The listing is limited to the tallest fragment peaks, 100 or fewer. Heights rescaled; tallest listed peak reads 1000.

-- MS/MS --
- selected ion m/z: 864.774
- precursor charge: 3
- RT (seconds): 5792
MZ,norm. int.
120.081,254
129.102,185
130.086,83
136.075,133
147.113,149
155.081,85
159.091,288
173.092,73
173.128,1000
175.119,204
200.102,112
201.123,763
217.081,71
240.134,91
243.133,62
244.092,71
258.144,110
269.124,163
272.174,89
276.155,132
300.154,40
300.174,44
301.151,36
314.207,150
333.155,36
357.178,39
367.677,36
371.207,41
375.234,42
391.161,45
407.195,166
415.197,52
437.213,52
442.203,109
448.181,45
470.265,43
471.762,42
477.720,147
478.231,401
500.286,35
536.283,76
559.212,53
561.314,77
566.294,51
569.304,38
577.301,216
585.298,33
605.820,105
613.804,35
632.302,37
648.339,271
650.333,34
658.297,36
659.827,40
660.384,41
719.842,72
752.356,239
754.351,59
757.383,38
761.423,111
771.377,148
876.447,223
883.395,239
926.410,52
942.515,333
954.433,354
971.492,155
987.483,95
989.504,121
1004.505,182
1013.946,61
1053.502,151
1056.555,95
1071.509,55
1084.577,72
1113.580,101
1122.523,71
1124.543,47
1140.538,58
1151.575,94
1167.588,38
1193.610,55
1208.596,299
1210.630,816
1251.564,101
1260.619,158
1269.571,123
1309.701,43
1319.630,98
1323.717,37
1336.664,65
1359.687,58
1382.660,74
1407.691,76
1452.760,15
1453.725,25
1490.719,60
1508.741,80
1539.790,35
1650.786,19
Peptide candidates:
1. TVIWDKNNITAQGFQDIAVAMEK, probability 0.99
PTMs: none
Elemental formula: C115H182N30O36S
Calculated monoisotopic mass: 2591.3054 Da
Matched intensity: 53%
Measured neutral mass: 2591.300 Da
Order taken from the database: T1-V2, K6-N8
Peaks accounted for: 147.113 [y1]; 276.155 [y2]; 407.195 [y3]; 478.231 [y4]; 577.301 [y5]; 648.339 [y6]; 761.423 [y7]; 876.447 [y8]; 1004.505 [y9]; 1151.575 [y10]; 1208.596 [y11]; 1336.664 [y12]; 1407.691 [y13]; 1508.741 [y14]; 989.504 [y18²⁺]; 201.123 [b2]; 314.207 [b3]; 500.286 [b4]; 971.492 [b8]; 1084.577 [b9]; 129.102 [y1-H2O]; 130.086 [y1-NH3]; 258.144 [y2-H2O]; 987.483 [y9-NH3]; 1319.630 [y12-NH3]; 659.827 [y12-H2O²⁺]; 1490.719 [y14-H2O]; 173.128 [a2]; 155.081 [int. TA-H2O]; 173.092 [int. TA]; 200.102 [int. AQ]; 244.092 [int. QD]; 300.154 [int. DIA]; 301.151 [int. TAQ]; 333.155 [int. QGF]; 357.178 [int. QDI]; 391.161 [int. FQD]; 415.197 [int. IWD]; 448.181 [int. GFQD]; 120.081 [imm F]; 159.091 [imm W]

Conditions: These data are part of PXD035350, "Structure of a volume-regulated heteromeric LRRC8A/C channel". Species in the dataset: Homo sapiens and Mus musculus. Affinity-purified LRRC8A/C volume-regulated anion channel complexes from HEK293 cells (endogenous or overexpressed) were analysed by targeted mass spectrometry. Heavy-labelled reference peptides were used to determine the absolute ratio of LRRC8A to LRRC8C subunits. Proteins were digested with trypsin. The measurements were made on Orbitrap Exploris 480.